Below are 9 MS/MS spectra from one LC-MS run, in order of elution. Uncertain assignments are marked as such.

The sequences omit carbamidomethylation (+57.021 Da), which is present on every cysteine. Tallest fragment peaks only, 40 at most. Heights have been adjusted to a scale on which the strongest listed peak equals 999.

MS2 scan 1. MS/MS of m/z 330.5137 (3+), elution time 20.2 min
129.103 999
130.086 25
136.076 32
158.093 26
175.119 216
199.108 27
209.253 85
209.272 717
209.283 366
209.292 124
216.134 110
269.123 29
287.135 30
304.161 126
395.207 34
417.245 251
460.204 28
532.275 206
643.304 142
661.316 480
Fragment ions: nothing assigned
Best candidate: no peptide assigned

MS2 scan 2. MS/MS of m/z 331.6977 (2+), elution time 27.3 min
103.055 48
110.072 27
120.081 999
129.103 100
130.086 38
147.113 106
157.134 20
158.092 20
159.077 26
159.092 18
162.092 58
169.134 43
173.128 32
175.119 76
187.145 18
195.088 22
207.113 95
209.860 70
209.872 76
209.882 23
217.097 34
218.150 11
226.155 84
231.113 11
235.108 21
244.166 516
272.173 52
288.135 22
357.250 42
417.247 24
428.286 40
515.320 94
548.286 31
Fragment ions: nothing assigned
Best candidate: no reliable match

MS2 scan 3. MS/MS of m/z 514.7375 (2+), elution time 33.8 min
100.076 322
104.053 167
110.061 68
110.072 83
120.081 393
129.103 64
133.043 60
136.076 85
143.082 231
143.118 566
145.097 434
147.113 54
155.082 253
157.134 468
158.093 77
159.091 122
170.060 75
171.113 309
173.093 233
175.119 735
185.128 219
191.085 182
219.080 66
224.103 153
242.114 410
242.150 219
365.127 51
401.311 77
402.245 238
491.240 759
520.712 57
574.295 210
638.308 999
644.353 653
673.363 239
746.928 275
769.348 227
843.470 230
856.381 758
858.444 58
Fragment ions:
| m/z | ion |
|---|---|
| 104.053 | imm M |
| 120.081 | imm F |
| 133.043 | imm C(cam) |
| 145.097 | a2 |
| 155.082 | b2-H2O |
| 158.093 | y1-NH3 |
| 173.093 | b2 |
| 175.119 | y1 |
| 191.085 | int(SM-CO) |
| 219.080 | int(SM) |
| 242.114 | b3-H2O |
| 365.127 | int(FGC) |
| 491.240 | y4 |
| 638.308 | y5 |
| 769.348 | y6 |
| 856.381 | y7 |
Best candidate: ATSMFGCVR [95%]
Calculated monoisotopic mass: 1027.4579 Da

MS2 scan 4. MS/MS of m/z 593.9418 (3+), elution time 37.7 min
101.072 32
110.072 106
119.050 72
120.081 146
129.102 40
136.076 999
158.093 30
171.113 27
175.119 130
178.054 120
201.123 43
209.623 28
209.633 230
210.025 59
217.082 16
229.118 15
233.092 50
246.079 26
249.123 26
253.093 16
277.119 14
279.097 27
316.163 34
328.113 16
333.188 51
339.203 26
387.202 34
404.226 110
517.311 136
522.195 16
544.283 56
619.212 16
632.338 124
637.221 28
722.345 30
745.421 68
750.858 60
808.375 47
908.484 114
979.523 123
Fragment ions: nothing assigned
Best candidate: no reliable match

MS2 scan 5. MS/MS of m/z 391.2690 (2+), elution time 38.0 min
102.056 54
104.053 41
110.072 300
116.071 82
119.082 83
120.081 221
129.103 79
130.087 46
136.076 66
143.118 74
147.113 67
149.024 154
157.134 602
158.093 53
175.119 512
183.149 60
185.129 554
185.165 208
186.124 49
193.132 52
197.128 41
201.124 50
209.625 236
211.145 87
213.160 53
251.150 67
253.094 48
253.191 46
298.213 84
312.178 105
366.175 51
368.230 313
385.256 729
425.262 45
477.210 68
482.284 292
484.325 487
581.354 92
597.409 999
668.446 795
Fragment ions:
| m/z | ion |
|---|---|
| 157.134 | a2 |
| 158.093 | y1-NH3 |
| 175.119 | y1 |
| 183.149 | int(PL-CO) |
| 185.129 | b2 |
| 185.165 | int(IV-CO) |
| 197.128 | int(VP) |
| 211.145 | int(PL) |
| 213.160 | int(IV) |
| 298.213 | b3 |
| 368.230 | y3-NH3 |
| 385.256 | y3 |
| 484.325 | y4 |
| 597.409 | y5 |
| 668.446 | y6 |
Best candidate: IAIVPLR [85%]; anything else [15%]
Calculated monoisotopic mass: 780.5222 Da

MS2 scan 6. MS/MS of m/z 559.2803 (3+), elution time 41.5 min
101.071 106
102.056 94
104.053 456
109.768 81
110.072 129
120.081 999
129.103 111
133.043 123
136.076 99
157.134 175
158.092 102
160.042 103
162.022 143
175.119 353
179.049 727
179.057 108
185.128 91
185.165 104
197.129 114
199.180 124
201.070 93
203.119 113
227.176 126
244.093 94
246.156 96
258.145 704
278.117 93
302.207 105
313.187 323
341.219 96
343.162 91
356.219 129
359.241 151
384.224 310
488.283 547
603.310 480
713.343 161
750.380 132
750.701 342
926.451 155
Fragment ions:
| m/z | ion |
|---|---|
| 102.056 | imm E |
| 104.053 | imm M |
| 120.081 | imm F |
| 157.134 | int(LA-CO) |
| 158.092 | y1-NH3 |
| 175.119 | y1 |
| 185.128 | int(LA) |
| 246.156 | y2 |
| 359.241 | y3 |
| 488.283 | y4 |
| 603.310 | y5 |
| 713.343 | b6 |
| 750.380 | y6 |
| 926.451 | b8 |
Best candidate: MNVRPDVNFDELAR [99%]
Calculated monoisotopic mass: 1674.8148 Da

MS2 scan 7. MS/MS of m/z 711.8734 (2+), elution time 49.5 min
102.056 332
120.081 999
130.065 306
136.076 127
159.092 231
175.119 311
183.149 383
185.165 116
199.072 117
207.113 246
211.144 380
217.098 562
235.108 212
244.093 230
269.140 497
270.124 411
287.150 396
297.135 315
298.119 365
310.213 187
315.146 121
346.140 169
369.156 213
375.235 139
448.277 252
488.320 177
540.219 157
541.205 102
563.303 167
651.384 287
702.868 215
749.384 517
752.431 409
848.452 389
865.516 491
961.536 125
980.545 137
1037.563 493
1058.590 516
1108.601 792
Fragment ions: nothing assigned
Best candidate: not identified

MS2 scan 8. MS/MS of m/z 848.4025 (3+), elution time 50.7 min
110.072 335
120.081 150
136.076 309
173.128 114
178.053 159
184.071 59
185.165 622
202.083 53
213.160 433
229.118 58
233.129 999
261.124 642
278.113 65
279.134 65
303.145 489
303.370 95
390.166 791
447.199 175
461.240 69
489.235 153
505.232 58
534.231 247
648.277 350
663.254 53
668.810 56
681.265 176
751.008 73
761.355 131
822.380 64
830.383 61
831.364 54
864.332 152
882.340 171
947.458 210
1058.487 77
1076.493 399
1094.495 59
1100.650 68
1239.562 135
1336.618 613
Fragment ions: nothing assigned
Best candidate: unidentified

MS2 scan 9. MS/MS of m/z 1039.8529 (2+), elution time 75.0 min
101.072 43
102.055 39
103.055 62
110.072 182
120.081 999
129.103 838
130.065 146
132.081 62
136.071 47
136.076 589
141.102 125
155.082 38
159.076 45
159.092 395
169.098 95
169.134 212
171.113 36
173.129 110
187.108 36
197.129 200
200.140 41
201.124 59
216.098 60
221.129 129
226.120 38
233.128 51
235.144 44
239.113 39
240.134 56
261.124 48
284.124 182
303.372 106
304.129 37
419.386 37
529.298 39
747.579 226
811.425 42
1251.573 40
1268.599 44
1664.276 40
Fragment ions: nothing assigned
Best candidate: no peptide assigned

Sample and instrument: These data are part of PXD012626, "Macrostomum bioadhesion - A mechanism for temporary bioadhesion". Organism(s): Macrostomum lignano. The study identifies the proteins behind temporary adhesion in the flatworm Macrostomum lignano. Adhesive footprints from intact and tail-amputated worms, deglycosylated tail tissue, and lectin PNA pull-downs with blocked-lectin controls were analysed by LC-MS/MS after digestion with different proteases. The sample: strain: DV1; material: tail tissue; extract: deglycosylated. For digestion, trypsin was used. Run on Q Exactive, fragmented with HCD.